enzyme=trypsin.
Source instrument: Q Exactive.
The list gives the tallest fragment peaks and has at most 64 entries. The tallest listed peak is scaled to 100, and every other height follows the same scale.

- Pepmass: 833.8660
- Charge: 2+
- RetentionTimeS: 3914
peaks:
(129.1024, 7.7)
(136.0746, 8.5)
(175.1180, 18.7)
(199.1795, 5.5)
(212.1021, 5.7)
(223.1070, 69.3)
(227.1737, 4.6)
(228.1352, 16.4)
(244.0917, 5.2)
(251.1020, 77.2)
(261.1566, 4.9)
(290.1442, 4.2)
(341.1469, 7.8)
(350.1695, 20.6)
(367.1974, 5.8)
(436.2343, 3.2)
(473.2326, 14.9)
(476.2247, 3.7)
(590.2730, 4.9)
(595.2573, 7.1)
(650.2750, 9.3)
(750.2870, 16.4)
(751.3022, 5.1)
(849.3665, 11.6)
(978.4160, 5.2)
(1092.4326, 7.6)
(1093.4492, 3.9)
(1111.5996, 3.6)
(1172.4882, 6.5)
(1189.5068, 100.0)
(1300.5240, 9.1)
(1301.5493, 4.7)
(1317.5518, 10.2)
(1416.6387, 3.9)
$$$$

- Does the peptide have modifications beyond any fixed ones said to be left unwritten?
  Yes, the following: carbamidomethylation on C9.

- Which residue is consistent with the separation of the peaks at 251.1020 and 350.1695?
  Taking the difference yields 99.0675, in agreement with valine (V), residue mass 99.0684.

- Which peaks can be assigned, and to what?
  175.1180 = y1 +R | 290.1442 = y2 +D | 476.2247 = y3 +W | 590.2730 = y4 +N | 750.2870 = y5 +C(+57.02) | 849.3665 = y6 +V | 978.4160 = y7 +E | 1092.4326 = y8 +N | 1189.5068 = y9 +P | 595.2573 = y9(2+) | 1317.5518 = y10 +Q | 1416.6387 = y11 +V | 251.1020 = b2 +SY | 350.1695 = b3 +V | 1172.4882 = y9-17 | 1300.5240 = y10-17 | 650.2750 = y10-18(2+) | 223.1070 = a2 | 212.1021 = internal PN | 228.1352 = internal VQ | 244.0917 = internal NE | 341.1469 = internal PNE | 136.0746 = immonium Y

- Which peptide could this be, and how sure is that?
  SYVQPNEVC(+57.02)NWDR
Match confidence: confident

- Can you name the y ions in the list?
  y1, y2, y3, y4, y5, y6, y7, y8, y9, y10 and y11.